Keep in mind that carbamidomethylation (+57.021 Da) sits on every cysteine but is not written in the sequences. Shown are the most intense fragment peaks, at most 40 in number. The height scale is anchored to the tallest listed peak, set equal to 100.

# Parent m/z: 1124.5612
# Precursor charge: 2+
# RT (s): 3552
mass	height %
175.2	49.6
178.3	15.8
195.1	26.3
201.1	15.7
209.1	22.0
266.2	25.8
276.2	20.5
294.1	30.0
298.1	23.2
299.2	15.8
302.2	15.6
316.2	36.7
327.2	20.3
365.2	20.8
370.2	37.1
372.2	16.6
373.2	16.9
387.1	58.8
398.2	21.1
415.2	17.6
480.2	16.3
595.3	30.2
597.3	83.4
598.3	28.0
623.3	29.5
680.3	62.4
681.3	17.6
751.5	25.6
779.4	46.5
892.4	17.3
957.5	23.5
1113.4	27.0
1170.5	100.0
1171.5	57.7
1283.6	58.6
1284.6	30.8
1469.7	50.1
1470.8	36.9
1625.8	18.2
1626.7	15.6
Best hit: LSDVAHGVWIGGVACEPLPDR - confident, 99%
PTMs: only the fixed ones; Molecular formula: C99H154N28O30S; Theoretical neutral mass: 2247.1106 Da; Error: -1.2 ppm; Matched intensity: 77%; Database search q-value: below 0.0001; Source protein: Plexin-D1 (PLXND1, Q9Y4D7); Protein positions: 920-940; Observed mass: 2247.108 Da
Identified fragments:
175.2	y1
201.1	b2
298.1	b3-H2O
316.2	b3
370.2	y3-NH3
387.1	y3
415.2	b4
595.3	a6
597.3	y5
598.3	y5 iso1
623.3	b6
680.3	b7
681.3	b7 iso1
751.5	a8
779.4	b8
957.5	y8
1113.4	y10
1170.5	y11
1171.5	y11 iso1
1283.6	y12
1284.6	y12 iso1
1469.7	y13
1470.8	y13 iso1
1625.8	y15
1626.7	y15 iso1

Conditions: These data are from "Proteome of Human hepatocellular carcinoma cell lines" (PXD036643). Organism of origin: Homo sapiens. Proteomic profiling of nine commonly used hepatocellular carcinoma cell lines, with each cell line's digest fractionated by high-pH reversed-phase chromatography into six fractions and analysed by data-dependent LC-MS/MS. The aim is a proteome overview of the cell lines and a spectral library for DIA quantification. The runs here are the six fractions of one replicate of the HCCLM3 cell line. The sample: run type: fraction series; strain: HCCLM3; material: cultured cells; health: hepatocellular carcinoma; medium: DMEM with 10% fetal bovine serum; extract: whole-cell lysate tryptic peptides, high-pH reversed-phase fractionated; fraction: 5. Proteolytic enzyme: trypsin. Tandem mass spectra were obtained on Q Exactive HF by means of HCD fragmentation. MS2 resolution: low (0.5 m/z tolerance).